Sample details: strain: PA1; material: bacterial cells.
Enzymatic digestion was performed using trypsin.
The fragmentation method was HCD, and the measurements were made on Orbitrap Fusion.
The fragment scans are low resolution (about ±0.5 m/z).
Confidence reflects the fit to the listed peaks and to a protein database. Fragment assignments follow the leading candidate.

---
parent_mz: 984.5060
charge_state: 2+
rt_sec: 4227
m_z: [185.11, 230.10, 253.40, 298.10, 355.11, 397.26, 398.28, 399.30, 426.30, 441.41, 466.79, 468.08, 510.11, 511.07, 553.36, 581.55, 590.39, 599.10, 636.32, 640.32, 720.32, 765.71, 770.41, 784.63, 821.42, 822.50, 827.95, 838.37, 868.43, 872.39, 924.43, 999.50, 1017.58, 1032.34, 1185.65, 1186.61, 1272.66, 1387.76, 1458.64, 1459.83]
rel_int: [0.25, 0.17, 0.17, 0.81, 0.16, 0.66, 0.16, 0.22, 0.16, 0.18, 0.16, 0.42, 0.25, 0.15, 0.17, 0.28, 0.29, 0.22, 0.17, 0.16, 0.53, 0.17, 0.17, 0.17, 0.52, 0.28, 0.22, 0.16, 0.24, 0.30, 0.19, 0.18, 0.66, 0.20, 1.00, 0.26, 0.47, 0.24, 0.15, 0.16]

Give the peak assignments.
720.32  y6
821.42  y7 +T
1017.58  y9 +PV
1185.65  y11 +PA
1272.66  y12 +S
1387.76  y13 +D
1458.64  y14 +A
185.11  b2 +AI
298.10  b3 +L
397.26  b4 +V
581.55  b6 +LA
999.50  y9-H2O
765.71  b8-H2O
553.36  a6
398.28  b4 isotope
822.50  y7 isotope
1186.61  y11 isotope
1459.83  y14 isotope

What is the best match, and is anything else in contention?
AILVLADSPAPVTPC[Carbamidomethyl]GAC[Carbamidomethyl]R 99%

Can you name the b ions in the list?
b2, b3, b4 and b6.

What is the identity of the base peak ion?
It is y11 at m/z 1185.65: the last 11 residues (PAPVTPCGACR), charge 1+.